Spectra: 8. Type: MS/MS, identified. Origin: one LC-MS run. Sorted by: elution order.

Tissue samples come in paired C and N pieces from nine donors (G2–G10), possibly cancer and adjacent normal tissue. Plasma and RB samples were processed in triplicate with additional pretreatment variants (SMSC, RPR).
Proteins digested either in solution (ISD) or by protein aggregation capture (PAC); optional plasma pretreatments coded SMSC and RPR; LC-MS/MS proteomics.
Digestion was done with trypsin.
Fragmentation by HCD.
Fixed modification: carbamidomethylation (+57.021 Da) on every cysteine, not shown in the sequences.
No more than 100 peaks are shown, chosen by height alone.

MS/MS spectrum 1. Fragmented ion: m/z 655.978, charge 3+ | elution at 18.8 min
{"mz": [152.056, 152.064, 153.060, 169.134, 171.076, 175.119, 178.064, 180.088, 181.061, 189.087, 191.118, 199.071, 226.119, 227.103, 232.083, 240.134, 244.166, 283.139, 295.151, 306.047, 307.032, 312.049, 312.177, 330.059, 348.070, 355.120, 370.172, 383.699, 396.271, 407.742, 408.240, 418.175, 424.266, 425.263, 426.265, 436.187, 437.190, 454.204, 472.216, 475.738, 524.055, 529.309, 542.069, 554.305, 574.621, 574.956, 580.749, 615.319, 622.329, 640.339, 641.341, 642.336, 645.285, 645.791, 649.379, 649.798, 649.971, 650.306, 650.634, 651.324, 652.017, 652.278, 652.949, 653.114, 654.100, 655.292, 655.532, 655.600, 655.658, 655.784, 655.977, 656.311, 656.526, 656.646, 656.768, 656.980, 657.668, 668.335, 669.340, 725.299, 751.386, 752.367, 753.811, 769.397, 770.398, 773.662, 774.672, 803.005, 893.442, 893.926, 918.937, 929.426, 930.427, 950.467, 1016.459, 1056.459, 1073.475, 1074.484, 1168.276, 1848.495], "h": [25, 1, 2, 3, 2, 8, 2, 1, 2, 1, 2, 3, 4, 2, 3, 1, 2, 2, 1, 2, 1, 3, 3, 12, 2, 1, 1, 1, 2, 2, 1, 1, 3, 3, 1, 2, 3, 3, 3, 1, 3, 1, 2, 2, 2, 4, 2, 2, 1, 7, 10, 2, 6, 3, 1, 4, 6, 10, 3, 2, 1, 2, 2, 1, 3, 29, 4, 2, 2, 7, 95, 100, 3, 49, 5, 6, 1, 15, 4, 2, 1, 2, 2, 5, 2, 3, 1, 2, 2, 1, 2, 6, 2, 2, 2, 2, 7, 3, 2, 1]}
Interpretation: EDARPVPQGSCQSELHR, very strong
Neutral mass: 1964.912 Da
Ion assignments: 175.119: y1+; 283.139: int. PQG; 295.151: y2-NH3+; 312.177: y2+; 370.172: int. PQGS; 424.266: int. ARPV; 425.263: y3+; 426.265: y3+ isotope; 454.204: b4-H2O+; 472.216: b4+; 475.738: b9++; 554.305: y4+; 574.621: y15+++; 574.956: y15+++ isotope; 640.339: a6+; 641.341: y5+; 649.798: y11++; 649.971: prec-H2O+++; 650.306: prec-NH3+++; 650.634: prec-NH3+++ isotope; 655.977: prec+++; 656.311: prec+++ isotope; 656.646: prec+++ 2nd isotope; 656.980: prec+++ 3rd isotope; 668.335: b6+; 669.340: b6+ isotope; 751.386: y6-H2O+; 752.367: y6-NH3+; 769.397: y6+; 770.398: y6+ isotope; 893.442: b8+; 918.937: y16++; 929.426: y7+; 930.427: y7+ isotope; 950.467: b9+; 1016.459: y8+; 1056.459: y9-NH3+; 1073.475: y9+; 1074.484: y9+ isotope

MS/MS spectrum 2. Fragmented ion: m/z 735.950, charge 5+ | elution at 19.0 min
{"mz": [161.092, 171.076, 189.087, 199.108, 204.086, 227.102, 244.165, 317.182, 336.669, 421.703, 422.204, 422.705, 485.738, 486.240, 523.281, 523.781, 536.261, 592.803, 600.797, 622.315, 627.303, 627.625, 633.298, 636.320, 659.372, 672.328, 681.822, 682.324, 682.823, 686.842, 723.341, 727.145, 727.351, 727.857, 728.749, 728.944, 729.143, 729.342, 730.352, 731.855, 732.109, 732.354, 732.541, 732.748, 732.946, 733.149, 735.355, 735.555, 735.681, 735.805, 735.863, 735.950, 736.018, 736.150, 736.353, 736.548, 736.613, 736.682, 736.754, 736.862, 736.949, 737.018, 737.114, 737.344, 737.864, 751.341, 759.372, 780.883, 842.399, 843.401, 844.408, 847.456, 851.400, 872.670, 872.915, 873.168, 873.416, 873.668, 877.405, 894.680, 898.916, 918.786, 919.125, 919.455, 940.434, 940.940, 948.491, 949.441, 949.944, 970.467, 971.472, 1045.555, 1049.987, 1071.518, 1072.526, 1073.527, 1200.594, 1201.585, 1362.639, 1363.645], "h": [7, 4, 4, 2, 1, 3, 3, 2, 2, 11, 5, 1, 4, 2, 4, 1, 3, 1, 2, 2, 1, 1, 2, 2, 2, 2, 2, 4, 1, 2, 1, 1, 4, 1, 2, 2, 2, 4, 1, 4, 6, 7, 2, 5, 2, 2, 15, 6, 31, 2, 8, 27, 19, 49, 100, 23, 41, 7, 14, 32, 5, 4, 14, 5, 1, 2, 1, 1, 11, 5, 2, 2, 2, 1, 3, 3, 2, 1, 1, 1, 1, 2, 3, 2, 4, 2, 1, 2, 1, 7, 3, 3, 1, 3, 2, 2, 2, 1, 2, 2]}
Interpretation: TSTSLHSHTSSTHHPEVTSTSTTSITPNHTSTGTR, strong
Neutral mass: 3674.714 Da
Ion assignments: 161.092: a2+; 171.076: b2-H2O+; 189.087: b2+; 485.738: y9++; 486.240: y9++ isotope; 536.261: y10++; 592.803: y11++; 622.315: y6+; 627.303: b6+; 636.320: y12++; 686.842: y13++; 732.354: prec-H2O^5; 732.541: prec-NH3^5; 732.748: prec-NH3^5 isotope; 732.946: prec-NH3^5 2nd isotope; 733.149: prec-NH3^5 3rd isotope; 735.950: prec^5; 736.150: prec^5 isotope; 736.353: prec^5 2nd isotope; 736.548: prec^5 3rd isotope; 751.341: b14++; 759.372: y7+; 780.883: y15++; 851.400: b8+; 970.467: y9+; 971.472: y9+ isotope; 1071.518: y10+; 1072.526: y10+ isotope; 1073.527: y10+ 2nd isotope; 1362.639: y26++

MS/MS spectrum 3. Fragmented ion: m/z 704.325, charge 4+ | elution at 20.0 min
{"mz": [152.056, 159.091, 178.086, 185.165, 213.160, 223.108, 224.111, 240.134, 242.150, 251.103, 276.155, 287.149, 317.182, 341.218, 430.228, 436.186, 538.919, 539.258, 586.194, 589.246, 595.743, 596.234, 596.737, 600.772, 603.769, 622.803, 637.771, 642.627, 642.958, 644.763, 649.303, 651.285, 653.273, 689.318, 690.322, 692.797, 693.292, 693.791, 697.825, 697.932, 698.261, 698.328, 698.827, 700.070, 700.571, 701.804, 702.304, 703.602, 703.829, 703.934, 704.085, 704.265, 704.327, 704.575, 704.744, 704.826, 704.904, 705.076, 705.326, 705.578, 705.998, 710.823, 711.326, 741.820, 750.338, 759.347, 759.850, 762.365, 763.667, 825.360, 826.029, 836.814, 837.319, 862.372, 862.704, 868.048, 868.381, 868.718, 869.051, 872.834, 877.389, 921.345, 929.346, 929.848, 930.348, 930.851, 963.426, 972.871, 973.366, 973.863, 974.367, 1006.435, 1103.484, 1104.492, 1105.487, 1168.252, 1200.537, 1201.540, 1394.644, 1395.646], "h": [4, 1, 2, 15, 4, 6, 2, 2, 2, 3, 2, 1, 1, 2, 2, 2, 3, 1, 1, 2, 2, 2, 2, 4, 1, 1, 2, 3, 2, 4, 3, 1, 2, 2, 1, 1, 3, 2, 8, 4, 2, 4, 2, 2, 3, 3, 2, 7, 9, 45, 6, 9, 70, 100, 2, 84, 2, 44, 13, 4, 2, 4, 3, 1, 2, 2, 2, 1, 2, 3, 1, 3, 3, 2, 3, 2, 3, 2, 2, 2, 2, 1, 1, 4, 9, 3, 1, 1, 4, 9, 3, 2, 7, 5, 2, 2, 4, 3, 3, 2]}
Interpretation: VIQWCTHHKDDPPPPEDDENKEK, very strong
Neutral mass: 2813.271 Da
Ion assignments: 159.091: Imm-W; 185.165: a2+; 213.160: b2+; 276.155: y2+; 341.218: b3+; 538.919: b13+++; 539.258: b13+++ isotope; 600.772: y10++; 649.303: y11++; 651.285: y21++++; 689.318: y12-NH3++; 697.825: y12++; 698.328: y12++ isotope; 698.827: y12++ 2nd isotope; 700.070: prec-NH3++++; 704.327: prec++++; 704.575: prec++++ isotope; 704.826: prec++++ 2nd isotope; 705.076: prec++++ 3rd isotope; 710.823: b11++; 711.326: b11++ isotope; 750.338: b12-H2O++; 759.347: b12++; 759.850: b12++ isotope; 762.365: y6+; 825.360: y20+++; 868.048: y21+++; 868.381: y15-NH3++; 877.389: y7+; 1006.435: y8+; 1103.484: y9+; 1104.492: y9+ isotope; 1105.487: y9+ 2nd isotope; 1200.537: y10+; 1201.540: y10+ isotope; 1394.644: y12+; 1395.646: y12+ isotope

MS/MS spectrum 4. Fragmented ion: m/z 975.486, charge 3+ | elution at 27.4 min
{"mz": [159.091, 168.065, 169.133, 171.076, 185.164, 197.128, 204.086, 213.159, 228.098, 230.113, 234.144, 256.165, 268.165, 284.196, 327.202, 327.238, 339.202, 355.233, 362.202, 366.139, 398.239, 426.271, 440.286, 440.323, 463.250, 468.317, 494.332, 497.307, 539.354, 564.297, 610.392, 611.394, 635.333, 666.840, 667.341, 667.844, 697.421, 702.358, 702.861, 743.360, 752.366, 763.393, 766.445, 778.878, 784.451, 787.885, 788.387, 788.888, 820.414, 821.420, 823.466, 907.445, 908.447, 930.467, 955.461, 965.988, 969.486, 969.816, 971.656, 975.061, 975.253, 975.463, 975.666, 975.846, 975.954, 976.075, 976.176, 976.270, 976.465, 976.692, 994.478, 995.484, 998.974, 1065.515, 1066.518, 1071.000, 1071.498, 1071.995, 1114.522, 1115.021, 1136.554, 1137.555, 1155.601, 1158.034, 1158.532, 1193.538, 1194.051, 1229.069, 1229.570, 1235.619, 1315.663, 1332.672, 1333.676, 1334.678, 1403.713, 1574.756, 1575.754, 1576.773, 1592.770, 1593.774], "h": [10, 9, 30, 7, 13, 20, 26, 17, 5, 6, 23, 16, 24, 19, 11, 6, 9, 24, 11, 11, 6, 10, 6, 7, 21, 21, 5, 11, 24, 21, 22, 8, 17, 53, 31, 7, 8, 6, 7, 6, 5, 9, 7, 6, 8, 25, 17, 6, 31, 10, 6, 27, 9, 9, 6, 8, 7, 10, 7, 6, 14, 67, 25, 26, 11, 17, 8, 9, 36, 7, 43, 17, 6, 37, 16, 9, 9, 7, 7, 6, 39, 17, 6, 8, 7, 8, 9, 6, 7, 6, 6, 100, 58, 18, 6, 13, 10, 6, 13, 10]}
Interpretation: VLAALAASSGSSSASSSSAPVAASSGQATTQSK, very strong
Neutral mass: 2923.436 Da
Ion assignments: 169.133: int. PV-CO; 185.164: a2+; 197.128: int. PV; 213.159: b2+; 230.113: int. TQ; 234.144: y2+; 256.165: int. LAA; 268.165: int. APV; 284.196: b3+; 327.202: int. AALA; 327.238: a4+; 339.202: int. APVA; 355.233: b4+; 362.202: y3+; 440.323: a5+; 463.250: y4+; 468.317: b5+; 539.354: b6+; 564.297: y5+; 610.392: b7+; 611.394: b7+ isotope; 635.333: y6+; 666.840: y14++; 667.341: y14++ isotope; 667.844: y14++ 2nd isotope; 697.421: b8+; 702.358: y15++; 702.861: y15++ isotope; 763.393: y7+; 766.445: b9-H2O+; 784.451: b9+; 820.414: y8+; 821.420: y8+ isotope; 823.466: b10-H2O+; 907.445: y9+; 908.447: y9+ isotope; 955.461: y21++; 969.486: prec-H2O+++; 969.816: prec-H2O+++ isotope; 994.478: y10+; 995.484: y10+ isotope; 998.974: y22++; 1065.515: y11+; 1066.518: y11+ isotope; 1071.000: y24++; 1071.498: y24++ isotope; 1071.995: y24++ 2nd isotope; 1114.522: y25++; 1115.021: y25++ isotope; 1136.554: y12+; 1137.555: y12+ isotope; 1155.601: b14-H2O+; 1158.034: y26++; 1158.532: y26++ isotope; 1229.069: y28++; 1229.570: y28++ isotope; 1235.619: y13+; 1332.672: y14+; 1333.676: y14+ isotope; 1334.678: y14+ 2nd isotope; 1403.713: y15+; 1574.756: b19-H2O+; 1575.754: b19-H2O+ isotope; 1592.770: b19+; 1593.774: b19+ isotope

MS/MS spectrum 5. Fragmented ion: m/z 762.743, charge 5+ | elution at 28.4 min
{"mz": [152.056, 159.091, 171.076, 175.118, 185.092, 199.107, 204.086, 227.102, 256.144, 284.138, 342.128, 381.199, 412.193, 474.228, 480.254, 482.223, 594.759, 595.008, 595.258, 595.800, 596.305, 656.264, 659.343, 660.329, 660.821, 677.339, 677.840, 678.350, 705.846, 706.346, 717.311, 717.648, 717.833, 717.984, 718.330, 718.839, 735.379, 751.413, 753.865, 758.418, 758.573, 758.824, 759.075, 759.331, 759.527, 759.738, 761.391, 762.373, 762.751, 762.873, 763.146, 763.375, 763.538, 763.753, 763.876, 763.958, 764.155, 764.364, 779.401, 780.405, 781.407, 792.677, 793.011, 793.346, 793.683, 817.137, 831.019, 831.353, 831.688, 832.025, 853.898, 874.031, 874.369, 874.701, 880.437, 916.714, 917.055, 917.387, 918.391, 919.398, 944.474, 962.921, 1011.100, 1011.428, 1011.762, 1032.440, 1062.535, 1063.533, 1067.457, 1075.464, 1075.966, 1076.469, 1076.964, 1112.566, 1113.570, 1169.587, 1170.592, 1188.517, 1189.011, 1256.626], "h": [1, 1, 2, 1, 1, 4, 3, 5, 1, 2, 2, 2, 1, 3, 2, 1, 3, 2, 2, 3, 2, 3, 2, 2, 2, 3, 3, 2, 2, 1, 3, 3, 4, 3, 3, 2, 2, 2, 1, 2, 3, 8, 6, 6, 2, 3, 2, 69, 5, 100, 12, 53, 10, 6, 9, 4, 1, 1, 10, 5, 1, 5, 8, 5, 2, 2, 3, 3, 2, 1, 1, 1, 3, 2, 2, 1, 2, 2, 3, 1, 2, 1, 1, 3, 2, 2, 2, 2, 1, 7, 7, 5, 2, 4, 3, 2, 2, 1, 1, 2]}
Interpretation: RPPEPTTPWQEDPEPEDENLYEKNPDSHGYDK, strong
Neutral mass: 3808.679 Da
Ion assignments: 159.091: Imm-W; 342.128: int. EDP; 381.199: b7-H2O++; 412.193: int. PWQ; 480.254: b4+; 482.223: y4+; 595.800: b10++; 596.305: b10++ isotope; 656.264: int. PWQED; 717.311: y18+++; 717.648: y18+++ isotope; 717.833: b12++; 717.984: y18+++ 2nd isotope; 718.330: b12++ isotope; 779.401: b7+; 780.405: b7+ isotope; 781.407: b7+ 2nd isotope; 792.677: y20+++; 793.011: y20+++ isotope; 793.346: y20+++ 2nd isotope; 793.683: y20+++ 3rd isotope; 831.019: y21+++; 831.353: y21+++ isotope; 831.688: y21+++ 2nd isotope; 832.025: y21+++ 3rd isotope; 874.031: y22+++; 874.369: y22+++ isotope; 874.701: y22+++ 2nd isotope; 916.714: y23+++; 917.055: y23+++ isotope; 917.387: y23+++ 2nd isotope; 918.391: y8+; 919.398: y8+ isotope; 1011.100: y25+++; 1011.428: y25+++ isotope; 1011.762: y25+++ 2nd isotope; 1032.440: y9+; 1062.535: b9+; 1063.533: b9+ isotope; 1075.464: y18++; 1075.966: y18++ isotope; 1076.469: y18++ 2nd isotope; 1076.964: y18++ 3rd isotope; 1188.517: y20++; 1189.011: y20++ isotope

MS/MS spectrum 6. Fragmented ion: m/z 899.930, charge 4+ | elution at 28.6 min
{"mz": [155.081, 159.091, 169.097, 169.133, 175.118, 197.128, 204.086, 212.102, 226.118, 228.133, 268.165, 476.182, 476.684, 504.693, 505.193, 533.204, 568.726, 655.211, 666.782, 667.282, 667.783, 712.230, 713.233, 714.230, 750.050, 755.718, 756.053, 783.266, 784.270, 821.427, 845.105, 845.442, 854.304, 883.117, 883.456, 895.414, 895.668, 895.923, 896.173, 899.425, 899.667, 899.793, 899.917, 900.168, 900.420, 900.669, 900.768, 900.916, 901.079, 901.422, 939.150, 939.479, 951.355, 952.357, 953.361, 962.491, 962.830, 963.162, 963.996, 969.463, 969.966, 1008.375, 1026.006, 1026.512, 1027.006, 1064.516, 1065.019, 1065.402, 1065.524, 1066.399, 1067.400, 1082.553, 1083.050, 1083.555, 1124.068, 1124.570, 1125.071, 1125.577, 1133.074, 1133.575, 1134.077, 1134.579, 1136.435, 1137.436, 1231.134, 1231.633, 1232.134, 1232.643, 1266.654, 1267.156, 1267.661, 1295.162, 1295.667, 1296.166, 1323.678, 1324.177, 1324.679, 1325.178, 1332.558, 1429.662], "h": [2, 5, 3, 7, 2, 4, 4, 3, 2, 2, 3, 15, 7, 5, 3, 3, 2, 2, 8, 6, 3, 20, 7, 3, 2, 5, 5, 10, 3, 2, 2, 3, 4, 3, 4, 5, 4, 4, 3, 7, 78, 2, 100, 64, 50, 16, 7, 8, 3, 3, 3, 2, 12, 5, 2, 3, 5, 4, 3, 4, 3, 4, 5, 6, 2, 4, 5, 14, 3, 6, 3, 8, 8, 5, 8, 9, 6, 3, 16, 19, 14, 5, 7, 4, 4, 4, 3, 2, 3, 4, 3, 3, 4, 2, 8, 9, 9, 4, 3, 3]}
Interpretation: KLQLGTSQEGQGQTASHGELLTPVAGGPAAGCCCR, very strong
Neutral mass: 3595.691 Da
Ion assignments: 155.081: int. GP; 169.097: int. PA; 169.133: int. PV-CO; 175.118: y1+; 197.128: int. PV; 212.102: int. GGP; 226.118: int. GPA; 228.133: int. VAG; 268.165: int. PVA; 476.182: y8++; 476.684: y8++ isotope; 504.693: y9++; 505.193: y9++ isotope; 533.204: y10++; 568.726: y11++; 655.211: y4+; 666.782: y13++; 667.282: y13++ isotope; 667.783: y13++ 2nd isotope; 712.230: y5+; 713.233: y5+ isotope; 714.230: y5+ 2nd isotope; 755.718: b22+++; 756.053: b22+++ isotope; 783.266: y6+; 784.270: y6+ isotope; 854.304: y7+; 895.414: prec-H2O++++; 895.668: prec-NH3++++; 895.923: prec-NH3++++ isotope; 896.173: prec-NH3++++ 2nd isotope; 951.355: y8+; 952.357: y8+ isotope; 953.361: y8+ 2nd isotope; 962.491: b30+++; 962.830: b30+++ isotope; 963.162: b30+++ 2nd isotope; 969.463: b19++; 969.966: b19++ isotope; 1008.375: y9+; 1026.006: b20++; 1026.512: b20++ isotope; 1027.006: b20++ 2nd isotope; 1065.402: y10+; 1066.399: y10+ isotope; 1067.400: y10+ 2nd isotope; 1082.553: b21++; 1083.050: b21++ isotope; 1083.555: b21++ 2nd isotope; 1124.068: b22-H2O++; 1124.570: b22-H2O++ isotope; 1125.071: b22-H2O++ 2nd isotope; 1125.577: b22-H2O++ 3rd isotope; 1133.074: b22++; 1133.575: b22++ isotope; 1134.077: b22++ 2nd isotope; 1134.579: b22++ 3rd isotope; 1136.435: y11+; 1137.436: y11+ isotope; 1231.134: b24++; 1231.633: b24++ isotope; 1232.134: b24++ 2nd isotope; 1232.643: b24++ 3rd isotope; 1266.654: b25++; 1267.156: b25++ isotope; 1267.661: b25++ 2nd isotope; 1295.162: b26++; 1295.667: b26++ isotope; 1296.166: b26++ 2nd isotope; 1323.678: b27++; 1324.177: b27++ isotope; 1324.679: b27++ 2nd isotope; 1325.178: b27++ 3rd isotope; 1332.558: y13+

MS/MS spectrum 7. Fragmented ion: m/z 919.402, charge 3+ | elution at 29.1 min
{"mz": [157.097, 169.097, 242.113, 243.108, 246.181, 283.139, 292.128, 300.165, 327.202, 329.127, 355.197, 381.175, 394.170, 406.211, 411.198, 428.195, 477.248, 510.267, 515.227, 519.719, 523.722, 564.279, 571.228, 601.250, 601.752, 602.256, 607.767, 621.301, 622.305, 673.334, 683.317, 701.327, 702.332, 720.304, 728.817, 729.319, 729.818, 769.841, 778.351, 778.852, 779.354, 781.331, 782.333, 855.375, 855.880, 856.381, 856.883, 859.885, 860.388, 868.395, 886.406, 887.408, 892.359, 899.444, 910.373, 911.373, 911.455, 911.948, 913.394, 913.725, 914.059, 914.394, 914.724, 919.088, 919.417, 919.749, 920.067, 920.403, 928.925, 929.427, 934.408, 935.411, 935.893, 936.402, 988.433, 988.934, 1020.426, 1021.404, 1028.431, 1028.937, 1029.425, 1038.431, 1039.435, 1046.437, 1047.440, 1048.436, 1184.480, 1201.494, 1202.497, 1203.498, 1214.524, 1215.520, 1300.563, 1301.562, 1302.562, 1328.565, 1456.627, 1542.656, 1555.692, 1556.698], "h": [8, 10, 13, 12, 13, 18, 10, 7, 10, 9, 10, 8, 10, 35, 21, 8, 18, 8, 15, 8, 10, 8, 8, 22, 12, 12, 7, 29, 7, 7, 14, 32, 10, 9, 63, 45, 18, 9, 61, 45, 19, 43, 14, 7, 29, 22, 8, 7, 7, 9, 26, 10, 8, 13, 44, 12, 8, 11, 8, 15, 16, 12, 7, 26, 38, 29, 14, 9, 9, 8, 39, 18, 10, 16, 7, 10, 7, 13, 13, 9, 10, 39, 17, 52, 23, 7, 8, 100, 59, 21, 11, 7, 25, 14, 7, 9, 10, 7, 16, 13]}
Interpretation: SPGLCSVGQCPANQVYQECGSACVK, very strong
Neutral mass: 2755.184 Da
Ion assignments: 157.097: a2+; 169.097: int. PA; 242.113: b3+; 243.108: int. NQ; 246.181: y2+; 283.139: int. PAN; 292.128: int. YQ; 327.202: a4+; 329.127: int. CPA; 355.197: b4+; 406.211: y3+; 411.198: int. PANQ; 428.195: int. PGLC; 477.248: y4+; 510.267: int. PANQV; 515.227: b5+; 519.719: y9++; 564.279: y5+; 601.250: y10++; 601.752: y10++ isotope; 602.256: y10++ 2nd isotope; 621.301: y6+; 622.305: y6+ isotope; 673.334: a7+; 683.317: b7-H2O+; 701.327: b7+; 702.332: b7+ isotope; 781.331: y7+; 782.333: y7+ isotope; 855.880: y15++; 856.381: y15++ isotope; 856.883: y15++ 2nd isotope; 868.395: b9-H2O+; 886.406: b9+; 887.408: b9+ isotope; 892.359: y8-H2O+; 910.373: y8+; 911.373: y8+ isotope; 913.394: prec-H2O+++; 913.725: prec-NH3+++; 914.059: prec-NH3+++ isotope; 914.394: prec-NH3+++ 2nd isotope; 914.724: prec-NH3+++ 3rd isotope; 935.893: y16++; 936.402: y16++ isotope; 1020.426: y9-H2O+; 1021.404: y9-NH3+; 1028.431: y18++; 1028.937: y18++ isotope; 1038.431: y9+; 1039.435: y9+ isotope; 1046.437: b10+; 1047.440: b10+ isotope; 1048.436: b10+ 2nd isotope; 1201.494: y10+; 1202.497: y10+ isotope; 1203.498: y10+ 2nd isotope; 1214.524: b12+; 1215.520: b12+ isotope; 1300.563: y11+; 1301.562: y11+ isotope; 1302.562: y11+ 2nd isotope; 1328.565: b13+; 1456.627: b14+; 1542.656: y13+; 1555.692: b15+; 1556.698: b15+ isotope

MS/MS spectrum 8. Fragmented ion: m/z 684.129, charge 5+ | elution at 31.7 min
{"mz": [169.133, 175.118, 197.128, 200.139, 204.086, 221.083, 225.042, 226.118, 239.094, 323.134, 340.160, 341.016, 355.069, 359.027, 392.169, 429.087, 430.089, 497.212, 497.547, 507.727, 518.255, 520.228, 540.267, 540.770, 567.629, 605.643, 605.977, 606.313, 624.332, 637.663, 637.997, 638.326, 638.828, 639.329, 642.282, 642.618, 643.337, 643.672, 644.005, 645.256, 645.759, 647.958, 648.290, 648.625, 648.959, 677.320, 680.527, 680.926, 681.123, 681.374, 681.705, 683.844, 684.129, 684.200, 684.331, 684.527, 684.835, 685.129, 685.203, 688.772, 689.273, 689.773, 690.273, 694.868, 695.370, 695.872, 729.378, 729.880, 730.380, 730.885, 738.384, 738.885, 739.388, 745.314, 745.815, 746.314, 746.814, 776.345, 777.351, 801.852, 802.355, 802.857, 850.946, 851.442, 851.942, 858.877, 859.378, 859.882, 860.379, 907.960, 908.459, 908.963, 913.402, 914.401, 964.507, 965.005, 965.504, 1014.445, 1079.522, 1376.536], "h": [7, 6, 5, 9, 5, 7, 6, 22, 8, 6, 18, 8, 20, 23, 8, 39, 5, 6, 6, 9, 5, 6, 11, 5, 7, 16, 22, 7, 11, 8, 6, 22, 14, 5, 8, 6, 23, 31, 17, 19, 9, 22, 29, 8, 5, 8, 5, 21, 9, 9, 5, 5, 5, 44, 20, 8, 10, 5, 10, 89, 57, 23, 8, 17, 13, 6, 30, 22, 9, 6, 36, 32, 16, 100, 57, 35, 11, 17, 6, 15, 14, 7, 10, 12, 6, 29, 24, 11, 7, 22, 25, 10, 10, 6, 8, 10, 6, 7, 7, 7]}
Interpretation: VSIHSLGHM[Oxidation]TPVLSPQNLLSCDTHQQQGCR, very strong
Neutral mass: 3415.609 Da
Ion assignments: 169.133: int. PV-CO; 175.118: y1+; 197.128: int. PV; 226.118: int. PQ; 340.160: int. PQN; 392.169: y3+; 497.212: y12+++; 497.547: y12+++ isotope; 507.727: y8++; 520.228: y4+; 540.267: b10++; 540.770: b10++ isotope; 567.629: b16+++; 605.643: b17+++; 605.977: b17+++ isotope; 606.313: b17+++ 2nd isotope; 638.326: b12++; 638.828: b12++ isotope; 639.329: b12++ 2nd isotope; 643.337: b18+++; 643.672: b18+++ isotope; 644.005: b18+++ 2nd isotope; 645.256: y10++; 645.759: y10++ isotope; 647.958: y16+++; 648.290: y5+; 680.527: prec-H2O^5; 684.129: prec^5; 688.772: y11++; 689.273: y11++ isotope; 689.773: y11++ 2nd isotope; 690.273: y11++ 3rd isotope; 694.868: b13++; 695.370: b13++ isotope; 695.872: b13++ 2nd isotope; 729.378: b14-H2O++; 729.880: b14-H2O++ isotope; 730.380: b14-H2O++ 2nd isotope; 730.885: b14-H2O++ 3rd isotope; 738.384: b14++; 738.885: b14++ isotope; 739.388: b14++ 2nd isotope; 745.314: y12++; 745.815: y12++ isotope; 746.314: y12++ 2nd isotope; 746.814: y12++ 3rd isotope; 776.345: y6+; 777.351: y6+ isotope; 801.852: y13++; 802.355: y13++ isotope; 802.857: y13++ 2nd isotope; 850.946: b16++; 851.442: b16++ isotope; 851.942: b16++ 2nd isotope; 858.877: y14++; 859.378: y14++ isotope; 859.882: y14++ 2nd isotope; 860.379: y14++ 3rd isotope; 907.960: b17++; 908.459: b17++ isotope; 908.963: b17++ 2nd isotope; 913.402: y7+; 914.401: y7+ isotope; 964.507: b18++; 965.005: b18++ isotope; 965.504: b18++ 2nd isotope; 1014.445: y8+; 1079.522: b10+; 1376.536: y11+